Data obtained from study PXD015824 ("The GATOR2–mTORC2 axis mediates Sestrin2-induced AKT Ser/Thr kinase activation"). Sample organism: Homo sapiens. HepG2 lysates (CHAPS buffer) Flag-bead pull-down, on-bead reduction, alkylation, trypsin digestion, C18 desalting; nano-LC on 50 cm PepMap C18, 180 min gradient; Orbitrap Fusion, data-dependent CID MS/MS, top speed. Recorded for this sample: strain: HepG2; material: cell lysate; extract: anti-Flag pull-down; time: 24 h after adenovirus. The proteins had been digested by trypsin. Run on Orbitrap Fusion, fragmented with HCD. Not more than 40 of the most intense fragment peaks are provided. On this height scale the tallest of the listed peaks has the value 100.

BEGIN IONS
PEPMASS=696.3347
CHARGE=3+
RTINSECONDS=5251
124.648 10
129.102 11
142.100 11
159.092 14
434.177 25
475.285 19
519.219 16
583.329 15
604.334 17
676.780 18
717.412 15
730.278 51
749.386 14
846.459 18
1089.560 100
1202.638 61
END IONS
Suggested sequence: QSMNESAHLGWELEQLSK (0.90)
Molecular formula: C89H139N25O31S; Mass error: +1.6 ppm; Bond coverage: 7 of 17; Order not shown by the fragments: Q1-E5, S6-H8, G10-W11, Q15-K18
Peak labels: 129.102 y1-H2O, 159.092 immonium W, 434.177 b8-H2O^2+, 475.285 y4, 604.334 y5, 676.780 b12-H2O^2+, 717.412 y6, 730.278 b7-H2O, 749.386 y13^2+, 846.459 y7, 1089.560 y9, 1202.638 y10